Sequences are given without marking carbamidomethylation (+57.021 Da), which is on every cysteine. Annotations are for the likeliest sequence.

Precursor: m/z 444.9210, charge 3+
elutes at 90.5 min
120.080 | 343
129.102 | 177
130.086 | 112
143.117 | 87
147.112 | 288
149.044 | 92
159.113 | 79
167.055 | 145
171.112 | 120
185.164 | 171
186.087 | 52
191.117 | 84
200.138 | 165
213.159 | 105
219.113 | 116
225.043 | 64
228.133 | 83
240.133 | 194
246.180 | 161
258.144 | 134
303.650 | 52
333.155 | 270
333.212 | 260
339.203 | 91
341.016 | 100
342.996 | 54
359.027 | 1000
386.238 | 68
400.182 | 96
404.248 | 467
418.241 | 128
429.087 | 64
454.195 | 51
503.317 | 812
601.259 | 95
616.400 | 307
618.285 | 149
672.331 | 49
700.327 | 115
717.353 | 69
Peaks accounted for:
- 147.11: y1
- 246.18: y2
- 333.21: y3
- 404.25: y4
- 503.32: y5
- 616.40: y6
- 219.11: b2
- 333.16: b3
- 618.29: b6
- 717.35: b7
- 129.10: y1-H2O
- 130.09: y1-NH3
- 386.24: y4-H2O
- 601.26: b6-NH3
- 700.33: b7-NH3
- 191.12: a2
- 143.12: int IG-CO
- 171.11: int IG
- 185.16: int VI-CO
- 186.09: int AN
- 200.14: int NI-CO
- 213.16: int VI
- 228.13: int NI
- 240.13: int VAS-H2O
- 258.14: int VAS
- 400.18: int NIGD
- 120.08: immonium F
Rank 1: FANIGDVIVASVK
Match confidence: very strong
Modifications: none
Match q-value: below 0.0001
Source protein: Large ribosomal subunit protein uL14 (rplN, Q8DS23)
Species: Streptococcus mutans
Measured neutral mass: 1331.741 Da

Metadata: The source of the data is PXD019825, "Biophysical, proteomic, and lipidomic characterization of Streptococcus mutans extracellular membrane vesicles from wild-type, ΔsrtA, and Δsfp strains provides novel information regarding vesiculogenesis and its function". Sample: Streptococcus mutans serotype C. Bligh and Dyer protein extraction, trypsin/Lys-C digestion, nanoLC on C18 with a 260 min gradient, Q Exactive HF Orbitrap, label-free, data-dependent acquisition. Experimental condition: material: cytoplasmic membrane; medium: Terleckyj defined medium; genotype: srtA deletion. The digesting enzyme was trypsin. These spectra were measured on Q Exactive HF.